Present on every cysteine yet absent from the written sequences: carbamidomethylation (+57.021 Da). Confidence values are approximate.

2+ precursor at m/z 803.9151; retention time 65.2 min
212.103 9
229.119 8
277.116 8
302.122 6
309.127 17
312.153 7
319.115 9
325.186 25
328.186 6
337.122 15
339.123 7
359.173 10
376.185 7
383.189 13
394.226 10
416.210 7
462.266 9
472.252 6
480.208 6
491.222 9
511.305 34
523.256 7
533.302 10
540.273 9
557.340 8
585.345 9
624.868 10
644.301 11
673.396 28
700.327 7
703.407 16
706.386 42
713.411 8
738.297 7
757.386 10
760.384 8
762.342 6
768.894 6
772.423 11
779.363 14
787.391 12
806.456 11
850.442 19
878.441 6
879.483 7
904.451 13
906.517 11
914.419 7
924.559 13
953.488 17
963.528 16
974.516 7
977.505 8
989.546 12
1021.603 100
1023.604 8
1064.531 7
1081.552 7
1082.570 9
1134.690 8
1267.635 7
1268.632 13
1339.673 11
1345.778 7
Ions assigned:
462.27 → y4
533.30 → y5
703.41 → y7
850.44 → y8
963.53 → y9
1339.67 → y12
383.19 → b4
644.30 → b6
757.39 → b7
480.21 → b5-17
Putative peptide: APVDNFIM[+15.9949]GLASSIR
Match confidence: very high
Could also be: none
Mods: oxidation on M8 | Molecular formula: C70H115N19O22S | Share of listed intensity explained: 16% | Residues whose order the peaks leave open: A1-V3, N5-F6, G9-L10, S12-R15
Looks chimeric with: LFPNIPPLIEVPTR/2 at m/z 803.47, with b4 472.25, y9 1021.60, y10 1134.69, y12 1345.78

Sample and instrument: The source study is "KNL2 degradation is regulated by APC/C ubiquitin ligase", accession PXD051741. Taxonomy: Arabidopsis thaliana. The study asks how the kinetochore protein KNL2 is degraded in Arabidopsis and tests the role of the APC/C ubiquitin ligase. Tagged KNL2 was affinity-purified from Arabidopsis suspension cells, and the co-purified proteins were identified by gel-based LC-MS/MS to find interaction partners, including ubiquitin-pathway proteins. The protease here was trypsin. Run on maXis.